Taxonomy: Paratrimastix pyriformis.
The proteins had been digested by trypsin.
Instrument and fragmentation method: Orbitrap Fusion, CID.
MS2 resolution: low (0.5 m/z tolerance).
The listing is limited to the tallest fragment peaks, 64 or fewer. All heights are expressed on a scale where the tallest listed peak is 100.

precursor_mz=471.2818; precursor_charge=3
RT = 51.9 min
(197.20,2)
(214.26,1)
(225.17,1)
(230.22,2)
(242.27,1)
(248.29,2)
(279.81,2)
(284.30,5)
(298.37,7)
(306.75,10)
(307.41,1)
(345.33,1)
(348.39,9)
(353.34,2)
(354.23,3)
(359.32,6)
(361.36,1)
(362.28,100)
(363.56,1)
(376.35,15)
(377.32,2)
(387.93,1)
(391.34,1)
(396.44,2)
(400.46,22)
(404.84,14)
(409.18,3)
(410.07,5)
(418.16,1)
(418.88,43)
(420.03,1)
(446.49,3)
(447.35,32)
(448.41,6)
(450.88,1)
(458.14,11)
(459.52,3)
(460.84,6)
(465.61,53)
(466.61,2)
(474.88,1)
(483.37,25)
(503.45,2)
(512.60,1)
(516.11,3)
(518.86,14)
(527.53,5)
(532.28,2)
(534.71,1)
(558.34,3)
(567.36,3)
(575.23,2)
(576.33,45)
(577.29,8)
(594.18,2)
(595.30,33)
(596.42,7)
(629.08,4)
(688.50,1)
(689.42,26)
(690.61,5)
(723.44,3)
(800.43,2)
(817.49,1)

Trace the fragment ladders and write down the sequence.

From precursor m/z 471.2818 and charge 3+, the neutral mass comes to 1410.824 Da.

The y-ion series, read from the C-terminus, with a start of 19.018 (water plus a proton):
y1 376.35: +357.33 = K(+229.16)
y2 447.35: +71.00 = A
y3 576.33: +128.98 = E
y4 689.42: +113.09 = L/I
Subtract the last y ion from the whole peptide (MH+): 722.41 = unidentified residues

b series, N-terminal residue first, counted from a proton (1.007):
b2 458.14: +457.13 = a gap, perhaps D + L/I, or E + V, or M + P, or N + N, after taking off the terminal +229.16
b3 595.30: +137.16 = H
b4 723.44: +128.14 = Q

Partial sequence: [gap 457.13]HQLEAK[TMT6plex]. Read L as L or I.

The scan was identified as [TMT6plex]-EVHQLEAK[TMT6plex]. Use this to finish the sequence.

- [TMT6plex]-EV: calculated 457.274, observed 457.13
Total: 1410.824 Da calculated, 1410.824 Da from the precursor.

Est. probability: 99%
Peak assignments: 376.35 (y1); 447.35 (y2); 576.33 (y3); 689.42 (y4); 409.18 (y5++); 527.53 (y7++); 458.14 (b2); 595.30 (b3); 298.37 (b3++); 723.44 (b4); 362.28 (b4++); 418.88 (b5++); 483.37 (b6++); 518.86 (b7++); 558.34 (y3-H2O); 400.46 (y5-H2O++); 567.36 (a3); 465.61 (p-H2O+++); 377.32 (y1 isotope); 448.41 (y2 isotope); 596.42 (b3 isotope); 690.61 (y4 isotope)